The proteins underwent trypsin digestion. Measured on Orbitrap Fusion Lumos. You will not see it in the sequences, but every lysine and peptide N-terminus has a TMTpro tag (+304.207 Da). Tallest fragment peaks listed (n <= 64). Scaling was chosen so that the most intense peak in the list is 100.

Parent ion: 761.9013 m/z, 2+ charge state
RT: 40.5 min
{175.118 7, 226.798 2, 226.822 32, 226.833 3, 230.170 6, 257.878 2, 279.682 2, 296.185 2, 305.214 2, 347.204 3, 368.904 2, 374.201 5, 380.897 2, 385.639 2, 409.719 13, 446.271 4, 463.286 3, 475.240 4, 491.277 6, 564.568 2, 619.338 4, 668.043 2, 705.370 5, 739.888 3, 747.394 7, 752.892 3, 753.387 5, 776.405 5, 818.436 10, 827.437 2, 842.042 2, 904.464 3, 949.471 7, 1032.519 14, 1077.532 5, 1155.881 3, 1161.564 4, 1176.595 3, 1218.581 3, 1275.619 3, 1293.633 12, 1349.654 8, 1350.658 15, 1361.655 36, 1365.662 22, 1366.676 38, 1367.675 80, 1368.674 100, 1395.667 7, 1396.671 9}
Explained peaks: 175.118 -> y1+ +R, 347.204 -> y3+ +AT, 446.271 -> y4+ +V, 705.370 -> y6+ +MQ, 776.405 -> y7+ +A, 904.464 -> y8+ +Q, 1032.519 -> y9+ +Q, 1161.564 -> y10+ +E, 491.277 -> b2+ +GE, 619.338 -> b3+ +Q, 747.394 -> b4+ +Q, 818.436 -> b5+ +A, 949.471 -> b6+ +M, 1077.532 -> b7+ +Q, 1176.595 -> b8+ +V, 463.286 -> a2+, 752.892 -> precursor-H2O++, 753.387 -> precursor-NH3++, 305.214 -> intact tag
Peptide call: GEQQAMQVATR
How sure: 99%
Formula: C56[13C]7H108N18[15N]2O21S
Theoretical neutral mass: 1521.7894 Da
Error: -0.9 ppm
Cleavages seen: 9 of 10
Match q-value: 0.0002
Residues the ladder does not order: A9-T10